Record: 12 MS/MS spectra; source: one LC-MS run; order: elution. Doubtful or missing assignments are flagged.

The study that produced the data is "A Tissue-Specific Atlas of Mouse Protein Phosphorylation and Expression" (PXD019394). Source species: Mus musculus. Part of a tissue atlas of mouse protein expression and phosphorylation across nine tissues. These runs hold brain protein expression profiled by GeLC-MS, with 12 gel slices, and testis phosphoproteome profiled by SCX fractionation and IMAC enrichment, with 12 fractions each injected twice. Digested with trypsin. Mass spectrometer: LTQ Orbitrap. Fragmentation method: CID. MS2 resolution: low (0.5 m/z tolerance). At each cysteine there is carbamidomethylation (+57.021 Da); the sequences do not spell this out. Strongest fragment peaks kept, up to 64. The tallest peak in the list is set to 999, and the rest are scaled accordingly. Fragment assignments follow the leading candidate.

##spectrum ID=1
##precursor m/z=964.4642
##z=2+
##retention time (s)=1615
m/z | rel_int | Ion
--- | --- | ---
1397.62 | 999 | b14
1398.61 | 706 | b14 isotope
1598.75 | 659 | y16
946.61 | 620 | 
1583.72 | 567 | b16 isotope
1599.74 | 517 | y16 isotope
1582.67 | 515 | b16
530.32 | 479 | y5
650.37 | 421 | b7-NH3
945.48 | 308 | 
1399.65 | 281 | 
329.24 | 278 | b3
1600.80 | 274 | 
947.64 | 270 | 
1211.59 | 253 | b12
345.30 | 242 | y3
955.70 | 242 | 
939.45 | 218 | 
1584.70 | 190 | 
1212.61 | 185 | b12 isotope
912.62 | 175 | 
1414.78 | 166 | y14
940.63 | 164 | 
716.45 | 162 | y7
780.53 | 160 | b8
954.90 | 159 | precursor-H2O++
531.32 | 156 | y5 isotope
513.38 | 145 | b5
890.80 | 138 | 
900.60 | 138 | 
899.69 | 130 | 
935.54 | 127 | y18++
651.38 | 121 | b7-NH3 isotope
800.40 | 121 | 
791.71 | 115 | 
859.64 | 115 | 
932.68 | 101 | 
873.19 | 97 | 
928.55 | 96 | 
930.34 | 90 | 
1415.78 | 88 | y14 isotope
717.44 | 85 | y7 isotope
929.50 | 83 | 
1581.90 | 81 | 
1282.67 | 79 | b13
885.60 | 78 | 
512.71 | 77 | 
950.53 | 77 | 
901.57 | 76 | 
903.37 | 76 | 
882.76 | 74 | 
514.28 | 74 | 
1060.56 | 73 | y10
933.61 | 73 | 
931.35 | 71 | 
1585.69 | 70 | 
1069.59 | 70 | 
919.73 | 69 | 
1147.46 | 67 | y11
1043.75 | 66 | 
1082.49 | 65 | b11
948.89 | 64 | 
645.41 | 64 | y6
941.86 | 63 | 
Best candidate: GRDPSPGLSSQEAN(deam)GQPTK picked at isotope +1 [0.90]

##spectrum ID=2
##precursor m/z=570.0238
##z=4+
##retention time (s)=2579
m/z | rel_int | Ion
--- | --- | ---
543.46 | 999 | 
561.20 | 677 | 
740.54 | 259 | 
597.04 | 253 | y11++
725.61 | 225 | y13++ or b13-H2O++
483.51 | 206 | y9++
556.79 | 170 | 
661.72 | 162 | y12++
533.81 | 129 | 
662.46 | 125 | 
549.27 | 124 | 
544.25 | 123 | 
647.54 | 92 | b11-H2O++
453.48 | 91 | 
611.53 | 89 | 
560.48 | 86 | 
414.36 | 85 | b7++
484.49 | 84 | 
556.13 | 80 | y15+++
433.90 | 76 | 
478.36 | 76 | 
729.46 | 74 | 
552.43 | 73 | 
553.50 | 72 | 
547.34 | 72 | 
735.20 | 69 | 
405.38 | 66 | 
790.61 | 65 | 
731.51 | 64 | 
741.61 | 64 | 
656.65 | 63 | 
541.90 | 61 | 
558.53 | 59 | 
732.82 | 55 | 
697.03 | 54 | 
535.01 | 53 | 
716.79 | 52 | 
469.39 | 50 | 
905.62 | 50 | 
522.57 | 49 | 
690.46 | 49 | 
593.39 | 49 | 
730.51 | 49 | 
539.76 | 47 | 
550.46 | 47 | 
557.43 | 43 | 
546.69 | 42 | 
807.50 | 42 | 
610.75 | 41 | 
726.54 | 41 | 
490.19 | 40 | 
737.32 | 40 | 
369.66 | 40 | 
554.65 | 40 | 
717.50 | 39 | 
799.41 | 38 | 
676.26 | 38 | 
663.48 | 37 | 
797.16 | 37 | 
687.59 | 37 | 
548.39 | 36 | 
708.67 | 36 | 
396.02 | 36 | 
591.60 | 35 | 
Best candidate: MHDLNTDQENLVGTHDAPIR picked at isotope +1 [0.80]; or MHDLNTDQEN(deam)LVGTHDAPIR [0.05]

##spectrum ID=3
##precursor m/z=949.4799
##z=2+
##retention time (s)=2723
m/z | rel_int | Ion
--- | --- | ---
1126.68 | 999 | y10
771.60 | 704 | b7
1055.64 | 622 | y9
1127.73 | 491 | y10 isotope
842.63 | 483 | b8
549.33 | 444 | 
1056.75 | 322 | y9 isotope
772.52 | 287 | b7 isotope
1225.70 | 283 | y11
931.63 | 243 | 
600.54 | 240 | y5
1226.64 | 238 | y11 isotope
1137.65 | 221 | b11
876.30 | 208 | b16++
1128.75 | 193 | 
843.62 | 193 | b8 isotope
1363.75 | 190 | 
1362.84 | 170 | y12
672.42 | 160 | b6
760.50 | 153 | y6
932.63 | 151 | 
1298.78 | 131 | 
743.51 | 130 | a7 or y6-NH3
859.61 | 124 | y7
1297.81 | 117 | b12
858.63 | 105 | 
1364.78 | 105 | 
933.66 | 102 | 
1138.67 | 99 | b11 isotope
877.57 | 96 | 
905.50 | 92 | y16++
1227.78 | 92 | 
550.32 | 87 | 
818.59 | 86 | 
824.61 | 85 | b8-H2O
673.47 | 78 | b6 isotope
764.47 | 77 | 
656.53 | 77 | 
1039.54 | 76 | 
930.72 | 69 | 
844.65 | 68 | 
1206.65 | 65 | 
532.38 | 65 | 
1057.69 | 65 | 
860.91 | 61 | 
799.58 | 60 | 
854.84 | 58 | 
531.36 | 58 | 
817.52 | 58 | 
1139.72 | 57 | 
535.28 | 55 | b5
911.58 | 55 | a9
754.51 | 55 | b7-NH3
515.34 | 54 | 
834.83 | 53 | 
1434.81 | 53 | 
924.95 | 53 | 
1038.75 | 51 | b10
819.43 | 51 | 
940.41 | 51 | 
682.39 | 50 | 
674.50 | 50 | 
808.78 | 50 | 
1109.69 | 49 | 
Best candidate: STFQAHVAPVVCPEQVK picked at isotope +1 [0.75]

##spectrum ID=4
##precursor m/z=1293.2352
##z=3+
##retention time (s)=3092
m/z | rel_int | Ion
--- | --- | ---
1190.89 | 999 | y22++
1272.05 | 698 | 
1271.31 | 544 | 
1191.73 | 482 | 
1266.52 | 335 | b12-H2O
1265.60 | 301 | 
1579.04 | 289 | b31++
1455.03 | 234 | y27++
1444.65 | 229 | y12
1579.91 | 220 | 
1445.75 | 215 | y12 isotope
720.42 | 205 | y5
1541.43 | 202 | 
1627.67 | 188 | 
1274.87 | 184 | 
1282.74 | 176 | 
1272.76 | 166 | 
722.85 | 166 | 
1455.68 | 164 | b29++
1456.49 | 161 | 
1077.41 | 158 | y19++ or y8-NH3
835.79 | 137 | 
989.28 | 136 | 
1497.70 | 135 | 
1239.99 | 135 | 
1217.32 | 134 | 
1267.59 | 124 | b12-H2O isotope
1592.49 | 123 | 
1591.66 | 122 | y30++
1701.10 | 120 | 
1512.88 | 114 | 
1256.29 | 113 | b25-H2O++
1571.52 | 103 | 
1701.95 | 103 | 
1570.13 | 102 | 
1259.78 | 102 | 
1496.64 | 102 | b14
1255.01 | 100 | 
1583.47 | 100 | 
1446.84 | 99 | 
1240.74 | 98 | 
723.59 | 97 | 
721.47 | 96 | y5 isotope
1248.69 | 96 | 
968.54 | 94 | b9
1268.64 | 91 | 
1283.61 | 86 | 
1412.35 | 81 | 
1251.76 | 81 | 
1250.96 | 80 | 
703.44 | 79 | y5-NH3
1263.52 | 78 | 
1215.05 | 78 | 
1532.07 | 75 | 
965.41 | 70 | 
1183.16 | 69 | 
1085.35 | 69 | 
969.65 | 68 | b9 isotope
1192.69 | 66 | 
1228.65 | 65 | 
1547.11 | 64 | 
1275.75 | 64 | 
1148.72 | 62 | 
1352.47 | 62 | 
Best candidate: M(ox)SLEFATGDSTQPN(deam)GGLSHTGTPKPPGVQMDQPCCR picked at isotope +2 [0.45]

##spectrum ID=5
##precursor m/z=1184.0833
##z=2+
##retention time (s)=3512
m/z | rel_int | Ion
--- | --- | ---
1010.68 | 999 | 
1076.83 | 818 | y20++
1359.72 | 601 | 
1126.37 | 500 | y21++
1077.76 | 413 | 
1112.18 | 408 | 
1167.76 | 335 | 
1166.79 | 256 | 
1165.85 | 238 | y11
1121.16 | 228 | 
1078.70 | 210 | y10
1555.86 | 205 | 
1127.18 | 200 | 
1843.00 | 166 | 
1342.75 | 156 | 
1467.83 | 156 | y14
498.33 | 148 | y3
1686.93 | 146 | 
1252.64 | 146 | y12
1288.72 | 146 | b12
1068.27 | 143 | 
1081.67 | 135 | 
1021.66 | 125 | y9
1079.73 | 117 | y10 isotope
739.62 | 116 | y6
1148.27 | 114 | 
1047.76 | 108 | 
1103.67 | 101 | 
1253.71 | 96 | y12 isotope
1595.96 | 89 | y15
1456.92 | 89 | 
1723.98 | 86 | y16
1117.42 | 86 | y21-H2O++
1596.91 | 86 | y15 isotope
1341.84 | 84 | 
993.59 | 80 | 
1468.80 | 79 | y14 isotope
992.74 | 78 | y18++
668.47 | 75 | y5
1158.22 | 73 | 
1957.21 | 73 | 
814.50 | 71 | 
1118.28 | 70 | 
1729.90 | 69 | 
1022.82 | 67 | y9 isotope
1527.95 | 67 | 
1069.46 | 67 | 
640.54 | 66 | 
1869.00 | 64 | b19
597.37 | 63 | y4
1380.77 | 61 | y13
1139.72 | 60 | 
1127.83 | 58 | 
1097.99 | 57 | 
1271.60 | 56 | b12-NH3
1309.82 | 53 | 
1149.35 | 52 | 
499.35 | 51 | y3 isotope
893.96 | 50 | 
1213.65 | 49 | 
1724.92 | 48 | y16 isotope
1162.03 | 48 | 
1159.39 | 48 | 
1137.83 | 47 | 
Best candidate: DVPAFLQQSQSSGPGQAAVWHR picked at isotope +1 [0.90]

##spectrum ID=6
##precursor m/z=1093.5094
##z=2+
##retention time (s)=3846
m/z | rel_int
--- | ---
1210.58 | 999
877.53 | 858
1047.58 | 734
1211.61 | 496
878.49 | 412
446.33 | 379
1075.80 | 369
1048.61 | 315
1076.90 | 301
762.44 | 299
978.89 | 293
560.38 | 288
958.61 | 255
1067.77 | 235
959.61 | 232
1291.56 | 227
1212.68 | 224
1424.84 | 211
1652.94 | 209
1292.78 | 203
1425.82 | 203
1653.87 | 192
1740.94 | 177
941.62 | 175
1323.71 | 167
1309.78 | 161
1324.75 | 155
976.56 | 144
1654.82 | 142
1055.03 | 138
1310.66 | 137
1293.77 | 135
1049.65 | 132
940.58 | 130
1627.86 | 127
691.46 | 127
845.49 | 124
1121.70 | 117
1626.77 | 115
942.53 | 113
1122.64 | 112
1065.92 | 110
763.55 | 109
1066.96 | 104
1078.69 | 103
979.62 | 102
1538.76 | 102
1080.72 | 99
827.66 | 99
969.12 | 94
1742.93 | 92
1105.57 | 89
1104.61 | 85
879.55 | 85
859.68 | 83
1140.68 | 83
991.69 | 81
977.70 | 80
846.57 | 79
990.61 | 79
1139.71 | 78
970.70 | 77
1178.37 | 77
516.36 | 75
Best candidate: unknown

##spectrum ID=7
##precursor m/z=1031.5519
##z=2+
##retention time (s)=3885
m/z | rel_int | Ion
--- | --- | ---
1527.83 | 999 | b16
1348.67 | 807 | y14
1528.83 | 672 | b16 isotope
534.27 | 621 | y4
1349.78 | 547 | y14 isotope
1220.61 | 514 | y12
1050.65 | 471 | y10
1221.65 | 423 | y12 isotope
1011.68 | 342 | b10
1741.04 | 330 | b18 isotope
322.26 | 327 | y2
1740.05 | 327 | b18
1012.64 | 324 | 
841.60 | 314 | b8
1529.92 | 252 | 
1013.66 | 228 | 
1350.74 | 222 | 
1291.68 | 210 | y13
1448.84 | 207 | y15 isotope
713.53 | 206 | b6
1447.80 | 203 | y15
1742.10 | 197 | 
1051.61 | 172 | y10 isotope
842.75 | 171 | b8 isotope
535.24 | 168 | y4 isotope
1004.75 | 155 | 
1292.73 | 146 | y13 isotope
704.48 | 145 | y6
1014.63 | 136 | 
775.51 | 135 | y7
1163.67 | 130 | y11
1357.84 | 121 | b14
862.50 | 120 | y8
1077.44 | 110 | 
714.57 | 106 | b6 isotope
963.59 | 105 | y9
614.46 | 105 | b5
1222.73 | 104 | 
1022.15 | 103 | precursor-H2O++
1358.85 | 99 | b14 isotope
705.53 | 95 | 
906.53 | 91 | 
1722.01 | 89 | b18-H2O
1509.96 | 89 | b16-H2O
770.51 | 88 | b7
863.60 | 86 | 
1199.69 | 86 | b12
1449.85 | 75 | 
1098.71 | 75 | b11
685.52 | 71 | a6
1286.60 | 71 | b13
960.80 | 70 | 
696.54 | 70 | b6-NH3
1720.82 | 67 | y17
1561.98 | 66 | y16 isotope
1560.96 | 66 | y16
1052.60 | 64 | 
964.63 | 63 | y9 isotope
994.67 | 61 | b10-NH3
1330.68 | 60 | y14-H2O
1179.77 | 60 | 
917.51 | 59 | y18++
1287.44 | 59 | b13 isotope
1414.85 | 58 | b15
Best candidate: KVICLVGAGISTSAGIPDFR picked at isotope +1 [0.90]

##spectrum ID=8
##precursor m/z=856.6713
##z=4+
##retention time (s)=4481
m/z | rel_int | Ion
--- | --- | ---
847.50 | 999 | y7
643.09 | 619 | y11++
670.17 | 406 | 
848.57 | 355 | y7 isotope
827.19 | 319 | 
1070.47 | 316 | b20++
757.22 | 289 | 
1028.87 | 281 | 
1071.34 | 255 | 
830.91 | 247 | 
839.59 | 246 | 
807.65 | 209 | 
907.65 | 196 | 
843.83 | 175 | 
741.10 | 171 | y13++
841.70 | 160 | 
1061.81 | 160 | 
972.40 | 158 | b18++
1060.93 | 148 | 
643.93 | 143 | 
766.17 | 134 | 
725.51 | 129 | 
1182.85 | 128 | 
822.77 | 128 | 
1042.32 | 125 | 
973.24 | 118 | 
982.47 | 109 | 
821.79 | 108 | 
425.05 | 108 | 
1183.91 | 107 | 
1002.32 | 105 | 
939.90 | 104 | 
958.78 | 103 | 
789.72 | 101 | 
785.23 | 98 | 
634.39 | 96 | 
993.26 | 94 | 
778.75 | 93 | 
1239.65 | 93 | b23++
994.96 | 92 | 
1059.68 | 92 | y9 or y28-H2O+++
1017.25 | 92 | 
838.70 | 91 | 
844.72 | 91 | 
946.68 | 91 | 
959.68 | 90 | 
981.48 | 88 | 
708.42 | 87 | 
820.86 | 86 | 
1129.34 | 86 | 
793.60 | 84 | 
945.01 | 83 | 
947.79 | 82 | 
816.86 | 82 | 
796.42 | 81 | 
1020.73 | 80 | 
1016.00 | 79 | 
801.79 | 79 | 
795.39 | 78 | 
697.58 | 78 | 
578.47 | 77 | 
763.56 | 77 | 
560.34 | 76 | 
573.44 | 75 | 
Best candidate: AASAFFTYVSLN(deam)QEGKPMPVPQLVPETEDEK [0.45]; or AASAFFTYVSLNQ(deam)EGKPMPVPQLVPETEDEK [0.20]

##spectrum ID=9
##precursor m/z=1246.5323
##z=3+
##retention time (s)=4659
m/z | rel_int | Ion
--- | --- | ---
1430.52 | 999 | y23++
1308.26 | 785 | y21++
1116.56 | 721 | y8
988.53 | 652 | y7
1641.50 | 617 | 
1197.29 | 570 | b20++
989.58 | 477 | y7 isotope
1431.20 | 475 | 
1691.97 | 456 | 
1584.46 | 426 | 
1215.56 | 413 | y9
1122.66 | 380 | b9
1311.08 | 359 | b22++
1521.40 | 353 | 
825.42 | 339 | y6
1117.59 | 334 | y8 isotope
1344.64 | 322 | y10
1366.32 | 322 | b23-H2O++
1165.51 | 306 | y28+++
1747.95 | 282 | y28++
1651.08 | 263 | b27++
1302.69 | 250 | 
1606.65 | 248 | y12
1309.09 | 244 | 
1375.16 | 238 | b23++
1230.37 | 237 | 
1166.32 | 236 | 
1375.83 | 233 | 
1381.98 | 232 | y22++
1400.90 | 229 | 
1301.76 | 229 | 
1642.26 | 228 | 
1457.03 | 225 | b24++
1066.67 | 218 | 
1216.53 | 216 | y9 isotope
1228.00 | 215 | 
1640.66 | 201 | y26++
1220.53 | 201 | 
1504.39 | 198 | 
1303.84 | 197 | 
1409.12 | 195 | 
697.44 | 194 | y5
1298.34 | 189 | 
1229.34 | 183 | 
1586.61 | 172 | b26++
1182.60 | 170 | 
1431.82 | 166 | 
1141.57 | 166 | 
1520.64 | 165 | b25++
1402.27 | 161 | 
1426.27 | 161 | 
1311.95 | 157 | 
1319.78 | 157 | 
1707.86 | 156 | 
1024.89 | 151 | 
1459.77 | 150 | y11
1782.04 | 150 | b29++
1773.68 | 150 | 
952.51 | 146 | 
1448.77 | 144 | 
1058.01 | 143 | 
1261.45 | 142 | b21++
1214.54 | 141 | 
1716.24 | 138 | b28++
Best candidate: LEITNCFPFPQHTEDDADFDEVQYQMEMMR picked at isotope +1 [0.85]

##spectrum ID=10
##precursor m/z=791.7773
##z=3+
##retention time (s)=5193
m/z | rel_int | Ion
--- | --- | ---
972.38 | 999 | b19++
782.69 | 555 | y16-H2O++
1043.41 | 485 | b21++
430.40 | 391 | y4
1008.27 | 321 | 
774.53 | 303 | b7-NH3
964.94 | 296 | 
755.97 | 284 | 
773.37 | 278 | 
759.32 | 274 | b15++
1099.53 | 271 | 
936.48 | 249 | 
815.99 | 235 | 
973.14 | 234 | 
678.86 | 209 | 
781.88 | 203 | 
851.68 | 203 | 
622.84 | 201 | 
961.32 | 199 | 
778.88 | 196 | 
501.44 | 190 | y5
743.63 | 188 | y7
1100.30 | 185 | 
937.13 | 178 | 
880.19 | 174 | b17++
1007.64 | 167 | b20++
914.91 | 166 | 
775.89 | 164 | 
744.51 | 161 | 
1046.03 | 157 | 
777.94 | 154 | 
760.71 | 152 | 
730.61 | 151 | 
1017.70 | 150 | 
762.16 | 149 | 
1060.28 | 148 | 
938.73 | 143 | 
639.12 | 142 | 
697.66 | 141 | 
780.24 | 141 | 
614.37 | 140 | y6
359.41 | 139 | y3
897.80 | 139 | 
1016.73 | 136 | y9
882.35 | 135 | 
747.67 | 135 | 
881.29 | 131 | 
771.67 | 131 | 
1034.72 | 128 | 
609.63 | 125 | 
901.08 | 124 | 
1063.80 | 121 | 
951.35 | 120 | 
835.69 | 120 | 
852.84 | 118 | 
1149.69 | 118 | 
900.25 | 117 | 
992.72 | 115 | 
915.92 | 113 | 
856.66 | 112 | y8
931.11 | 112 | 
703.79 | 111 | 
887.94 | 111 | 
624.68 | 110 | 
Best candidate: LHLELGQPAAAAALCLELAAALR picked at isotope +1 [0.90]

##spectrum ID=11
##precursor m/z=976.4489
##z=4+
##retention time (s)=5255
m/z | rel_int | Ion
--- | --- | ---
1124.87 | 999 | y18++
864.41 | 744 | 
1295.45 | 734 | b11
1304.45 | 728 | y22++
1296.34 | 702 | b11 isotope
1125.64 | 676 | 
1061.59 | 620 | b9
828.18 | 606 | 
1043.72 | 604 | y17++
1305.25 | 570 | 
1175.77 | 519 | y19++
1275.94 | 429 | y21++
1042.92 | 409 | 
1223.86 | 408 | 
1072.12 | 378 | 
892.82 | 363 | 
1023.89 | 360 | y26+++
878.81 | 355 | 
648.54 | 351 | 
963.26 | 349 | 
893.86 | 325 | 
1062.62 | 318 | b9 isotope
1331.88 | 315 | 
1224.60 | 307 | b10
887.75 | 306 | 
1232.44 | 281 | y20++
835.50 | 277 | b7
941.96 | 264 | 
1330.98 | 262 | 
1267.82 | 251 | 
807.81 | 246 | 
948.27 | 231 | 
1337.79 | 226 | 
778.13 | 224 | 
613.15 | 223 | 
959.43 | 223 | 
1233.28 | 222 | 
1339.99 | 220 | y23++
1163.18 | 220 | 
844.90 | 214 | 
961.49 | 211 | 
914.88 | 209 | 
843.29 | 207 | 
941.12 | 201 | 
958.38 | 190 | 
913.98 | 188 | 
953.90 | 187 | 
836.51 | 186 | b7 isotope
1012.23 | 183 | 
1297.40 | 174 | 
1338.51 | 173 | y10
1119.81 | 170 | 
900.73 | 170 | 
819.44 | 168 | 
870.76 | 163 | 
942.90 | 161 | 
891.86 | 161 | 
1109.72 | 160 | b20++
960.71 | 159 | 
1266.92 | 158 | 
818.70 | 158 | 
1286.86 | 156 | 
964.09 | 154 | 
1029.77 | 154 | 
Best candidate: SPLTICYPEYAGSNTYEEAAAYIQCQFEDLN(deam)KR [0.45]; or SPLTICYPEYAGSNTYEEAAAYIQCQ(deam)FEDLNKR [0.15]; or SPLTICYPEYAGSNTYEEAAAYIQ(deam)CQFEDLNKR [0.15]; or SPLTICYPEYAGSNTYEEAAAYIQCQFEDLNKR picked at isotope +1 [0.10]

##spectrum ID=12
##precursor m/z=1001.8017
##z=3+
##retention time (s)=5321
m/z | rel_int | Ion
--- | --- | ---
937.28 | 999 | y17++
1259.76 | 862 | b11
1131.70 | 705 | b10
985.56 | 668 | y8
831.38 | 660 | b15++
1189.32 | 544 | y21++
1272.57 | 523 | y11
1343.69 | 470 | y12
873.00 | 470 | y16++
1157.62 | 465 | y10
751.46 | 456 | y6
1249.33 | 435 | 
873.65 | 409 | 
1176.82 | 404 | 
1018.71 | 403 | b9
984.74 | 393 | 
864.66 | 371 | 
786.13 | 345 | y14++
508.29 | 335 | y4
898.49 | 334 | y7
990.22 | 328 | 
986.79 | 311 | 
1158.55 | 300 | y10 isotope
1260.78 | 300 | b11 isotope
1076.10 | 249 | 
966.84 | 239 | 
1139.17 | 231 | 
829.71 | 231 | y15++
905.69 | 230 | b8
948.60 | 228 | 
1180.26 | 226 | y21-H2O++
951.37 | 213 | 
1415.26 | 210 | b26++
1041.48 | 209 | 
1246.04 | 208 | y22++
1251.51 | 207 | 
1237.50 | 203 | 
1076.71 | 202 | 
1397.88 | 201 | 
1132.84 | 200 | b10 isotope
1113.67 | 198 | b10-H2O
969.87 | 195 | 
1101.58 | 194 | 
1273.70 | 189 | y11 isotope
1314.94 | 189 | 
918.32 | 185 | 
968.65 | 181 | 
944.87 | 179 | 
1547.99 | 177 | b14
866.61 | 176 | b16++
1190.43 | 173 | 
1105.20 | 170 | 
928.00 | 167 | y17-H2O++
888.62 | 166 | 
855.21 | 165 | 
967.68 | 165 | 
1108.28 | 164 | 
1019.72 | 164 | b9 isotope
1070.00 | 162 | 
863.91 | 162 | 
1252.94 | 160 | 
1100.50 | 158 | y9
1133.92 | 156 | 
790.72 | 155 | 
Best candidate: LLASEIYDILQSSNLADGDSFNEMN(deam)SR [0.55]; or LLASEIYDILQSSNLADGDSFN(deam)EMNSR [0.40]